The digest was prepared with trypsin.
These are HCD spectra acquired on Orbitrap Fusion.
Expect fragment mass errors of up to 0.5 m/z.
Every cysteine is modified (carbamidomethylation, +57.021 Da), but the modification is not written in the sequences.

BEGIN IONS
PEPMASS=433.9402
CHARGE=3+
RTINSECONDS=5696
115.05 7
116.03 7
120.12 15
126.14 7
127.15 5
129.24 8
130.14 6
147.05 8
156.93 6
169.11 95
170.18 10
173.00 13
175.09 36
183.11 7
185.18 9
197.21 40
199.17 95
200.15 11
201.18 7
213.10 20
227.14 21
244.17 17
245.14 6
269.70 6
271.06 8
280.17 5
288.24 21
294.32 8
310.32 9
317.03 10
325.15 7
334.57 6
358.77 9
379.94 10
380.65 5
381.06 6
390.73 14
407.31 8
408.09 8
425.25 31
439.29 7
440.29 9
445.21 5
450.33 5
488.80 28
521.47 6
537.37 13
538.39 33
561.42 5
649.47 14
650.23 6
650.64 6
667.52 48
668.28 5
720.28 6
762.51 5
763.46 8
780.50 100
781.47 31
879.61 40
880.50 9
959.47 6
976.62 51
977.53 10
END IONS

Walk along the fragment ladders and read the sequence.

Precursor (3+) at m/z 433.9402: neutral mass 1298.799 Da.

y series | from C-terminus | start H2O + H+ (19.018):
y1 175.09: +156.07 = R
y2 288.24: +113.15 = L/I
y3 425.25: +137.01 = H
y4 538.39: +113.14 = L/I
y5 667.52: +129.13 = E
y6 780.50: +112.98 = L/I
y7 879.61: +99.11 = V
y8 976.62: +97.01 = P
Gap from the last y ion to MH+: 323.19 = a gap that could be C(+57.02) + Y, or H + W

Take a proton (1.007) as the start and read the b series from the N-terminus:
b2 227.14: +226.13 = a gap that could be E + P, or L/I + L/I
b? 762.51: +535.37 = an unread stretch

The complement of y 976.62 lies 97.05 from b 227.14: P

Reading, N- to C-terminus: [gap 226.13]PPVLELHLR (unresolved stretches are given as masses). Each L may be isoleucine.

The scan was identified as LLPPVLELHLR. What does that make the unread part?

- LL: calculated 226.168, observed 226.13
The peptide's calculated mass is 1298.807 Da.

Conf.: 0.99
Ions assigned: y1 (175.09), a2 (199.17), y3(2+) (213.10), b2 (227.14), y4(2+) (269.70), y2 (288.24), y9(3+) (358.77), y6(2+) (390.73), y3-18 (407.31), y3 (425.25), y7(2+) (440.29), y8(2+) (488.80), y9(2+) (537.37), y4 (538.39), y5 (667.52), b7 (762.51), y6-17 (763.46), y6 (780.50), y6 isotope (781.47), y7 (879.61), y7 isotope (880.50), y8 (976.62), y8 isotope (977.53)